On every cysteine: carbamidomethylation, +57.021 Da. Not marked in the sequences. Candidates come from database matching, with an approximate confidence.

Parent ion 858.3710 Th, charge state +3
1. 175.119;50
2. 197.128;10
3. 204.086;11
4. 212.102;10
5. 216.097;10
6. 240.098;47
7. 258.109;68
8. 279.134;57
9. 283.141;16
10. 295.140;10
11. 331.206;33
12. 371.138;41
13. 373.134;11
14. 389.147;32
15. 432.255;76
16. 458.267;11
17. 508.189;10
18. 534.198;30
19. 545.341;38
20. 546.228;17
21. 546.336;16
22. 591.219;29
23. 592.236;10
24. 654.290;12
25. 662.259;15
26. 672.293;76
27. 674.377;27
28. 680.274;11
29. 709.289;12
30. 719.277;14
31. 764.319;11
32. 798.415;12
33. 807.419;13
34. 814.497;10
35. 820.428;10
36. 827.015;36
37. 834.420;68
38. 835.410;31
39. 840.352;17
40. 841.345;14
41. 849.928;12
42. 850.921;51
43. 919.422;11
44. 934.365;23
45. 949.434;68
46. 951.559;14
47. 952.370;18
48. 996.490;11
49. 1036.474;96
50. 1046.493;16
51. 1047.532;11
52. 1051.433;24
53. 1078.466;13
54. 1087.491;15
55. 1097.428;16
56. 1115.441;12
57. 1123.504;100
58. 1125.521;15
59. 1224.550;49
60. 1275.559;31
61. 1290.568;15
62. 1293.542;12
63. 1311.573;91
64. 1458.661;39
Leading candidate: EQMYGAGGGTYFSTSSDCEITGVR
Match confidence: 0.99
Modified residues: only the fixed ones
Calculated monoisotopic mass: 2572.0846 Da
Intensity explained: 61%
Cleavages seen: 16 of 23
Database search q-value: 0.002
Specificity: one end was not made by the enzyme
Residues the ladder does not order: E1-Q2, Y4-A6, G7-T10, G22-V23
Matched peaks:
y1 175.119
GGT internal 216.097
b2-18 240.098
b2 258.109
y3 331.206
b3-18 371.138
b3 389.147
y4 432.255
b4-18 534.198
y5 545.341
b5-18 591.219
b6-18 662.259
y6 674.377
b6 680.274
b7-18 719.277
y7 834.420
b10-18 934.365
y8 949.434
b10 952.370
y9 1036.474
b11-18 1097.428
b11 1115.441
y10 1123.504
y11 1224.550
y12 1311.573
y13 1458.661

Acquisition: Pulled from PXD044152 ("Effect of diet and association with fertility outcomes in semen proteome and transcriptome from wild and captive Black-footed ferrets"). The sample originates from Mustela nigripes. Experimental condition: material: semen (pooled by diet group); method: C18 nanoLC 60 min, Orbitrap Exploris 480, data-dependent acquisition. The protease here was trypsin.